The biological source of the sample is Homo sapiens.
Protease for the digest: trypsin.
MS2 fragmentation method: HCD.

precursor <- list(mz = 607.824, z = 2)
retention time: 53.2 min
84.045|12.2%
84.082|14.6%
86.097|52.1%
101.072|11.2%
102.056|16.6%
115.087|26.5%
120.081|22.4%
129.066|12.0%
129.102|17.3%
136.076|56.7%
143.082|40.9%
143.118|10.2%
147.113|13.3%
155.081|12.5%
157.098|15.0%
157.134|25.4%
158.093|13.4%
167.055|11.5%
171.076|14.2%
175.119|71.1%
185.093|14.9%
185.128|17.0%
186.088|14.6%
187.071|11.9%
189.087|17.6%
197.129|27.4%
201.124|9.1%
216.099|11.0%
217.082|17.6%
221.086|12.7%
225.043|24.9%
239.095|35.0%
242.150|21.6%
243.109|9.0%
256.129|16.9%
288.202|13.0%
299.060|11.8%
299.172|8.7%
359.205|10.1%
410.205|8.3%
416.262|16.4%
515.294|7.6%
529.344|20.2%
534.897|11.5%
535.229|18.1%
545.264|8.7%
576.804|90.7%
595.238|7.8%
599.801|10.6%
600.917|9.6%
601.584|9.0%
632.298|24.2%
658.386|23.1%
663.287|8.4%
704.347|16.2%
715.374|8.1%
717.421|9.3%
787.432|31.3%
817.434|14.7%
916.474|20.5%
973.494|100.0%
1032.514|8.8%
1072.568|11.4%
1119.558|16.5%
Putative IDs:
1) AAVGQ[Deamidated]EEIQLR - high, 99%
PTMs: deamidation on Q5 | Molecular formula: C51H87N15O19 | From protein: Spectrin alpha chain, erythrocytic 1 (SPTA1, P02549) | Organism: Homo sapiens | Measured neutral mass: 1213.633 Da | Order not shown by the fragments: none
Fragment annotation: 973.494 y8 | 175.119 y1 | 86.097 immonium L/I | 143.082 b2 | 787.432 y6 | 115.087 a2 | 658.386 y5 | 242.150 b3 | 916.474 y7 | 529.344 y4 | 102.056 immonium E | 416.262 y3 | 158.093 y1-17 | 288.202 y2 | 84.045 immonium E-18 | 1072.568 y9 | 101.072 immonium Q | 299.172 b4 | 410.205 b5-18